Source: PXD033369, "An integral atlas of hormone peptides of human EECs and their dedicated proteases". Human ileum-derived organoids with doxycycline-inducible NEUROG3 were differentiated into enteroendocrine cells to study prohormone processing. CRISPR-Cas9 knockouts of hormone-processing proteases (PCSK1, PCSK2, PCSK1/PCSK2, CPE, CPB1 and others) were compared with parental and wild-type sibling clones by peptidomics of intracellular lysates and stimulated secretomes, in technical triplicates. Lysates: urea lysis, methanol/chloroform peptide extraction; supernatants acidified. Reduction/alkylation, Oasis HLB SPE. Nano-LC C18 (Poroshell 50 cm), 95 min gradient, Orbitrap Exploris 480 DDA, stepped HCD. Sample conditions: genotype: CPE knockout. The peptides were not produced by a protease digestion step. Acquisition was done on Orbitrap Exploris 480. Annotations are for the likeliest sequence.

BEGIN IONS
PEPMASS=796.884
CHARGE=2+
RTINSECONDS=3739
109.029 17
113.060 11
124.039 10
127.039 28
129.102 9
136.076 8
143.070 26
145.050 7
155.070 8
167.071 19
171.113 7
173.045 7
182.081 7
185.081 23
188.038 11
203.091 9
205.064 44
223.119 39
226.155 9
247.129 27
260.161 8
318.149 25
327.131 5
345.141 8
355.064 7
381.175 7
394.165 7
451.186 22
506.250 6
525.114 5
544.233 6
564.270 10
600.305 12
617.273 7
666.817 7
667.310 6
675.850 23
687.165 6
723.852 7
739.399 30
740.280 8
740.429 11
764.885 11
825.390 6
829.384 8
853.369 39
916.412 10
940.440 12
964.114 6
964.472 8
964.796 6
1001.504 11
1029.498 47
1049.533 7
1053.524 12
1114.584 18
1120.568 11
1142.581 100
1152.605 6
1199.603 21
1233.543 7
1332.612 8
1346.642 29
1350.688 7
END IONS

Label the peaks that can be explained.
m/z 247.129: y_2 +ID
m/z 394.165: y_3 +M(+15.99)
m/z 451.186: y_4 +G
m/z 564.270: y_5 +I
m/z 1049.533: y_9
m/z 1120.568: y_10 +A
m/z 345.141: b_3 +(+42.01)-SNT
m/z 544.233: b_5 +QA
m/z 829.384: b_7 +ER
m/z 916.412: b_8 +S
m/z 1029.498: b_9 +I
m/z 1142.581: b_10 +I
m/z 1199.603: b_11 +G
m/z 600.305: b_11^2
m/z 1346.642: b_12 +M(+15.99)
m/z 723.852: y_13-17^2
m/z 327.131: b_3-18
m/z 506.250: b_9-18^2
m/z 1001.504: a_9
m/z 1114.584: a_10
m/z 764.885: parent-64^2
m/z 318.149: internal IGM(+15.99)

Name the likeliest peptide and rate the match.
(+42.01)-SNTQAERSIIGM(+15.99)ID (confidence 99%)

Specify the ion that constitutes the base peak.
The ion at m/z 1142.581 is b_10, corresponding to the first 10 residues (SNTQAERSII), charge 1+.

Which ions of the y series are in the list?
y2, y3, y4, y5, y9 and y10.

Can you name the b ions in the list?
b3, b5, b7, b8, b9, b10, b11 and b12.